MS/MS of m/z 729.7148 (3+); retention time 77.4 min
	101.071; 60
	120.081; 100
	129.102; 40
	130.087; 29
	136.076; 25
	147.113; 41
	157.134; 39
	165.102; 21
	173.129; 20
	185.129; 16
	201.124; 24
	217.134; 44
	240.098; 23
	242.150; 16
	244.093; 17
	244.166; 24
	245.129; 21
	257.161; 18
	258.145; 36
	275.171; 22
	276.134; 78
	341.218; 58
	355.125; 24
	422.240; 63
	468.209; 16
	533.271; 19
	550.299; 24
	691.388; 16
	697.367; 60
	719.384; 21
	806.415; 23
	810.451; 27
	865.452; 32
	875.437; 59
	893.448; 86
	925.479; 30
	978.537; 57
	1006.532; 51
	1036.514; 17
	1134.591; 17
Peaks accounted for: 101.071 -> imm Q, 120.081 -> imm F, 129.102 -> y1-H2O+, 130.087 -> y1-NH3+, 136.076 -> imm Y, 147.113 -> y1+, 157.134 -> a2+, 173.129 -> internal SL-CO, 185.129 -> b2+, 201.124 -> internal SL, 242.150 -> internal LQ, 244.093 -> internal QD, 257.161 -> y2-H2O+, 258.145 -> y2-NH3+, 275.171 -> y2+, 276.134 -> internal FQ, 422.240 -> y3+, 533.271 -> y4-NH3+, 550.299 -> y4+, 691.388 -> a6+, 697.367 -> y5+, 719.384 -> b6+, 806.415 -> b7+, 810.451 -> y6+, 865.452 -> a8+, 875.437 -> b8-H2O+, 893.448 -> b8+, 925.479 -> y7+, 978.537 -> a9+, 1006.532 -> b9+, 1036.514 -> y8-NH3+, 1134.591 -> b10+
Potential peptides:
1. ALQRSYSSLQQDIFQFQK - 0.99
Mods: none
Monoisotopic mass: 2186.1120 Da
Precursor mass error: +4.8 ppm
Intensity explained: 84%
Protein match: Golgi membrane protein 1 (Golm1, Q91XA2)
Protein positions: 126-143
Organism: Mus musculus

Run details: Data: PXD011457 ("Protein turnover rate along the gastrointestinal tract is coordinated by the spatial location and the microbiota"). Organism of origin: Mus musculus. Digestion enzyme: trypsin. Fragmentation: HCD.